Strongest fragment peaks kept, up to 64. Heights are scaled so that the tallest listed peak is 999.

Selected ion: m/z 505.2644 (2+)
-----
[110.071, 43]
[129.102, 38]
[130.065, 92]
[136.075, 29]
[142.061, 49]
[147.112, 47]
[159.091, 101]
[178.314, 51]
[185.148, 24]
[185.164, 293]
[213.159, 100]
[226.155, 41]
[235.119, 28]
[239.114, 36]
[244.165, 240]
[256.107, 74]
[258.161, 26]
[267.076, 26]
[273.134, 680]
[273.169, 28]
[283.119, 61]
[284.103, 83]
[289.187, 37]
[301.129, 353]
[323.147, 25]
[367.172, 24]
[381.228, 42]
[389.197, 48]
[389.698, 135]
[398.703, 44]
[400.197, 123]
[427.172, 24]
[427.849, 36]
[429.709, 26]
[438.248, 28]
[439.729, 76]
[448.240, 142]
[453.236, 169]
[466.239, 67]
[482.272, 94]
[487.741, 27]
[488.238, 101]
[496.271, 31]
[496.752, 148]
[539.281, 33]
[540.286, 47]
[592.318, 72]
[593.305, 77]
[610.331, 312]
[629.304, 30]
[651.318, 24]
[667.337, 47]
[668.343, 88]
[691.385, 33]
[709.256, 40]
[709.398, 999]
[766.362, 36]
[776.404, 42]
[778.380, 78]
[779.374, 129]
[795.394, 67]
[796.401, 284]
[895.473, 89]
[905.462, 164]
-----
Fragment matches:
- 709.398: y6
- 273.134: a2
- 301.129: b2
- 610.331: y5
- 244.165: y2
- 496.752: precursor-NH3 2+
- 448.240: y7 2+
- 400.197: b3
- 159.091: immonium W
- 482.272: y4
- 895.473: y7
- 284.103: b2-NH3
- 593.305: y5-NH3
- 439.729: y7-NH3 2+
- 592.318: y5-H2O
- 466.239: internal-VQTH
- 283.119: b2-H2O
- 147.112: y1
- 110.071: immonium H
- 381.228: y3
- 226.155: y2-H2O
- 129.102: y1-H2O
- 239.114: internal-TH
- 766.362: b6
- 691.385: y6-H2O
- 629.304: b5
- 235.119: internal-HP
- 367.172: internal-QTH
Best match: NWVQTHPK, 99%
Chemical formula: C46H68N14O12 | Precursor error: +0.1 ppm | Explained intensity: 62% | Bonds covered: 7 of 7 | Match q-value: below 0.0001 | Peptide ends: one end was not made by the enzyme

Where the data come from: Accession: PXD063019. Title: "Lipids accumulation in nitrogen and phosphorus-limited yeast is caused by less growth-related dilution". Organisms in this study: Yarrowia lipolytica and Rhodotorula toruloides. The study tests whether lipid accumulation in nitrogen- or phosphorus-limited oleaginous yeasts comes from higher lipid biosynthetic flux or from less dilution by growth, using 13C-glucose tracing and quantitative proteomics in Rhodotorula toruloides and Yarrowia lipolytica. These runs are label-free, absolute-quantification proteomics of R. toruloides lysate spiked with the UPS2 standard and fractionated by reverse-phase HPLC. Cleavage enzyme: trypsin. Fragmentation technique: HCD.